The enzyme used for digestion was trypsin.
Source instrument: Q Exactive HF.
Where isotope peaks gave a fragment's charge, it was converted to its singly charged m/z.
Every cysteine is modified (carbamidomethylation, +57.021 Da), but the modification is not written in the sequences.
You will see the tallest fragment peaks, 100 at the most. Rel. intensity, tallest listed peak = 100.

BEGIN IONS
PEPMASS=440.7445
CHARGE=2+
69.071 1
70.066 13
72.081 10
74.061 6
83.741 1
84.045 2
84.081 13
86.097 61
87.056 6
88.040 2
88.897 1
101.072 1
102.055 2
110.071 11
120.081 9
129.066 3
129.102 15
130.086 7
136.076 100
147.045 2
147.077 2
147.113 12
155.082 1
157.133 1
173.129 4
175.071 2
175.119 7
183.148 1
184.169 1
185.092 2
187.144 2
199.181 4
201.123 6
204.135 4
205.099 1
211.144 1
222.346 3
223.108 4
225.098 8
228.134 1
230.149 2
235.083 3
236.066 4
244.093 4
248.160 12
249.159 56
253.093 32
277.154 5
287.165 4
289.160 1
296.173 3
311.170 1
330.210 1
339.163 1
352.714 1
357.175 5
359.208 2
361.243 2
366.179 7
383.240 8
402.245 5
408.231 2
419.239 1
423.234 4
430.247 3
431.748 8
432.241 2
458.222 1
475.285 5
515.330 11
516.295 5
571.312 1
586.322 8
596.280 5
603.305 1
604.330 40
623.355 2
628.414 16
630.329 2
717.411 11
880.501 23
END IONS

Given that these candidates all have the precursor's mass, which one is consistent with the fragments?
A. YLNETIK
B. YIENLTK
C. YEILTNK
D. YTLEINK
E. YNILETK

Best fit: B
In terms of matched b and y ions, the counts are 6 for A, 8 for B, 4 for C, 3 for D and 4 for E.

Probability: 99%
Assignments:
m/z 74.061: immonium T
m/z 84.045: immonium E-18
m/z 84.081: immonium K-17
m/z 86.097: immonium L/I
m/z 87.056: immonium N
m/z 102.055: immonium E
m/z 129.102: y1-18
m/z 130.086: y1-17
m/z 136.076: immonium Y
m/z 147.113: y1
m/z 228.134: int(NL)
m/z 230.149: y2-18
m/z 244.093: int(EN)
m/z 248.160: y2
m/z 249.159: a2
m/z 277.154: b2
m/z 339.163: int(IEN-18)
m/z 357.175: int(IEN)
m/z 359.208: y6(2+)
m/z 361.243: y3
m/z 458.222: int(ENLT)
m/z 475.285: y4
m/z 586.322: y5-18
m/z 604.330: y5
m/z 717.411: y6